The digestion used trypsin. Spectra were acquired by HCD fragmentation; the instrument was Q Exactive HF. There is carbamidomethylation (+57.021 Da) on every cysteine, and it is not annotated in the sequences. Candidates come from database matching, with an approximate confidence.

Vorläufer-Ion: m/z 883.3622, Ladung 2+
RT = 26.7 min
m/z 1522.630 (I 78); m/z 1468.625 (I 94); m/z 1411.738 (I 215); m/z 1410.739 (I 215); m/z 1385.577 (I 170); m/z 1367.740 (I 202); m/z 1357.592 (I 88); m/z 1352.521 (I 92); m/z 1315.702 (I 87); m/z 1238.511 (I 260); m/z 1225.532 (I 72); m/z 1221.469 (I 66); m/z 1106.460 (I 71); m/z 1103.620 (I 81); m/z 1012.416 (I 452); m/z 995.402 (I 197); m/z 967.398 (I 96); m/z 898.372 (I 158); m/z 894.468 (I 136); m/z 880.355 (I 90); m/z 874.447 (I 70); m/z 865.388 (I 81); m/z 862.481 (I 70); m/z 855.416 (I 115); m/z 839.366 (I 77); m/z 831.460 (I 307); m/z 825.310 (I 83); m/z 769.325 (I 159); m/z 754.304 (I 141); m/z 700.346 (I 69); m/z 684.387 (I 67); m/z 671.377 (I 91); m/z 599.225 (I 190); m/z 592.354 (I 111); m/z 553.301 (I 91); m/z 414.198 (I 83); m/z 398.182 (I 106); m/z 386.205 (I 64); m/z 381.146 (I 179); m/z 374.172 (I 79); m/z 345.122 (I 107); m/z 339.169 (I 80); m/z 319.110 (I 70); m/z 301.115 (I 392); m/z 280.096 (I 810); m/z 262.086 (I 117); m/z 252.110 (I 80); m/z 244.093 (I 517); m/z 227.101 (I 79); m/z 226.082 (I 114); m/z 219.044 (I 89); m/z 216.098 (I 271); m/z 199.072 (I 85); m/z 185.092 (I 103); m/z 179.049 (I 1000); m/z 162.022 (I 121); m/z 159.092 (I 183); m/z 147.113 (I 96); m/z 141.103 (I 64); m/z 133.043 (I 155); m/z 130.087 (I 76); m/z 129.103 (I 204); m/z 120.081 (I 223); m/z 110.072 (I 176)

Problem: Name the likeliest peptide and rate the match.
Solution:
1) NEGIDMTHNPEFTTC (confidence 99%)

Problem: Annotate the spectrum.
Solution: [(179.049, "y1"), (280.096, "y2"), (244.093, "b2"), (1012.416, "b9"), (301.115, "b3"), (216.098, "a2"), (1238.511, "b11"), (120.081, "immonium F"), (381.146, "y3"), (110.072, "immonium H"), (1385.577, "b12"), (898.372, "b8"), (133.043, "immonium C(cam)"), (754.304, "y6"), (262.086, "y2-H2O"), (226.082, "b2-H2O"), (1468.625, "b13-H2O"), (1352.521, "y11"), (880.355, "b8-H2O"), (1357.592, "a12"), (414.198, "b4"), (252.110, "internal HN"), (227.101, "internal PE"), (374.172, "internal PEF"), (1522.630, "y13"), (1106.460, "y9"), (386.205, "a4")]